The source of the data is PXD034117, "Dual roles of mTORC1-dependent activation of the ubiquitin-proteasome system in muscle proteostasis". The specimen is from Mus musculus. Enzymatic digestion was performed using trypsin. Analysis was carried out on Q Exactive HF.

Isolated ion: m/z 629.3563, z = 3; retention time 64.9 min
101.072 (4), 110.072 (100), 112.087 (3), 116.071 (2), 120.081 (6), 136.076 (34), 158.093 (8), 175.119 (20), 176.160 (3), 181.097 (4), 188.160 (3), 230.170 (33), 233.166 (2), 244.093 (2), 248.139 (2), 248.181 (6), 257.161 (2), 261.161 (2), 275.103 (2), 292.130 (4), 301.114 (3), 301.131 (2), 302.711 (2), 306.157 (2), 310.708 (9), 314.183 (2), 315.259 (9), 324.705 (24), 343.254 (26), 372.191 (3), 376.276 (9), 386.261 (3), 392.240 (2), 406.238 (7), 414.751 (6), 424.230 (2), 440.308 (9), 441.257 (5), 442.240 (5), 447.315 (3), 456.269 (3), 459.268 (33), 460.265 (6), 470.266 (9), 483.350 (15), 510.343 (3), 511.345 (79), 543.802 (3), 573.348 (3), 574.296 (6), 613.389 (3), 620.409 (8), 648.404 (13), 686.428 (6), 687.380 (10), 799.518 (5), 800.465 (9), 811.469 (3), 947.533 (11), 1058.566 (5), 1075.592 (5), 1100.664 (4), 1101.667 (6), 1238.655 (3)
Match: (tmt)-LPAHYQFLLDQGVR
How sure: 99%
Other possibilities: none
Calculated mass: 1885.0413 Da; Explained intensity: 84%; Neutral mass: 1885.047 Da; Residues the ladder does not order: Q11-V13
Peak assignments:
immonium Q 101.072
immonium H 110.072
immonium R-NH3 112.087
immonium F 120.081
immonium Y 136.076
y1-NH3 158.093
y1 175.119
whole tag 230.170
internal FL-CO 233.166
internal DQ 244.093
y2-NH3 257.161
internal FL 261.161
internal YQ 292.130
internal DQG 301.114
internal HY 301.131
internal PAH 306.157
y3-NH3 314.183
a1 315.259
b4(2+) 324.705
b1 343.254
b5(2+) 406.238
b2 440.308
y4-H2O 441.257
y4-NH3 442.240
y4 459.268
b6(2+) 470.266
a3 483.350
b3 511.345
b7(2+) 543.802
y5 574.296
a4 620.409
b4 648.404
y6 687.380
y7 800.465
b5 811.469
y8 947.533
y9-NH3 1058.566
y9 1075.592
y10 1238.655